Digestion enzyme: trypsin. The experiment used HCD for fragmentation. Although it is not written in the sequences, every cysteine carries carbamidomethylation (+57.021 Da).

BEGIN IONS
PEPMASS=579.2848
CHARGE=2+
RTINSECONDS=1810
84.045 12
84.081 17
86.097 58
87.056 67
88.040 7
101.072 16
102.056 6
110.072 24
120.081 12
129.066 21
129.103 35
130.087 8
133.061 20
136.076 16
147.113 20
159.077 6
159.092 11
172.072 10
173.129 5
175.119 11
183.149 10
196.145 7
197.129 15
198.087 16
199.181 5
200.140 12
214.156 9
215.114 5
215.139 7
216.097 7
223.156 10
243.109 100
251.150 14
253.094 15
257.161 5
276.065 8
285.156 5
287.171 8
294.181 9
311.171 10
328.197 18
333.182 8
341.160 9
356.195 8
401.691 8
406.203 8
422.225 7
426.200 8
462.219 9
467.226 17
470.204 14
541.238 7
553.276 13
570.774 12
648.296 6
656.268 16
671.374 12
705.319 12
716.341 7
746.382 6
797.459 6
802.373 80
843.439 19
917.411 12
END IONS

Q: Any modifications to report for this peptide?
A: No, nothing to report.

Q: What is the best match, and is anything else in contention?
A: {"AGNLPGWEADK": "confident"}

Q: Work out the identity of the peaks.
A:
243.109	b3
802.373	y7
87.056	N immonium
86.097	L/I immonium
129.103	y1-H2O
129.066	b2
147.113	y1
328.197	a4
84.081	K-NH3 immonium
101.072	a2
656.268	int PGWEAD
470.204	int PGWE
705.319	y6
84.045	E-H2O immonium
570.774	parent-NH3++
159.092	W immonium
462.219	y4
341.160	int PGW
130.087	y1-NH3
401.691	y7++
356.195	b4
88.040	D immonium
541.238	int PGWEA
102.056	E immonium
648.296	y5
285.156	int GNL
215.114	a3